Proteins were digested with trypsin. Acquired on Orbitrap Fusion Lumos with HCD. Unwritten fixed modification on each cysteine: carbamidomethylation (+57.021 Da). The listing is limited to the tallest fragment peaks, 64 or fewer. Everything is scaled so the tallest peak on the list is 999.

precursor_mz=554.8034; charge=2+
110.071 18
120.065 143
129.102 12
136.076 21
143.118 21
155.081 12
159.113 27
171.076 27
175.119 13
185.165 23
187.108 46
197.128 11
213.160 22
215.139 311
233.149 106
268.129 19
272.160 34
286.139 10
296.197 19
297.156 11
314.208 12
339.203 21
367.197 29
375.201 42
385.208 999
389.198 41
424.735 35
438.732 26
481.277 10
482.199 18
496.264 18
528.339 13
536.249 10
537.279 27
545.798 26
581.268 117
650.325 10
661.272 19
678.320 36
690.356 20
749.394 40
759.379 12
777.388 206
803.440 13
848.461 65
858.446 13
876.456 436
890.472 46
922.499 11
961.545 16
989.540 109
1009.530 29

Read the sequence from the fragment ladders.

Neutral precursor mass: 1107.592 Da, from m/z 554.8034 at charge 2+.

y ladder from the C-terminus, baseline water + proton = 19.018:
y1 120.065: +101.047 = T
y2 233.149: +113.084 = L/I
y 528.339: +295.190 = an open gap
y 922.499: +394.160 = an open gap
y 1009.530: +87.031 = S
From the final y ion to the full peptide (MH+): 99.07 = V

b ions, from the N-terminus, starting at a proton (1.007):
b2 187.108: +186.101 = a gap, perhaps S + V
b 581.268: +394.160 = an open gap
b 678.320: +97.052 = P
b 777.388: +99.068 = V
b 876.456: +99.068 = V
b 989.540: +113.084 = L/I
Difference between MH+ less water and the last b ion: 101.05 = T

Reading, N- to C-terminus: VS(394.160 Da)PVVLT (unresolved stretches are given as masses). Leu and Ile weigh the same, so both are written L.

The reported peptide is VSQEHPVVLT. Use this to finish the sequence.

The gap of 394.160 is QEH, calculated 394.160.
Calculated mass 1107.592 Da; observed 1107.592 Da.

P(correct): 0.99
Fragment matches: y1 (120.065); y2 (233.149); y5 (528.339); y8 (922.499); y9 (1009.530); b2 (187.108); b5 (581.268); b6 (678.320); b7 (777.388); b7++ (389.198); b8 (876.456); b8++ (438.732); b9 (989.540); y2-H2O (215.139); y3-H2O (314.208); y9-H2O++ (496.264); b3-H2O (297.156); b7-H2O (759.379); b8-H2O (858.446); a2 (159.113); a6 (650.325); a7 (749.394); a8 (848.461); a9 (961.545); precursor-H2O++ (545.798); internal VL-CO (185.165); internal PV (197.128); internal VL (213.160); internal PVV (296.197); internal SQEH (482.199); immonium H (110.071)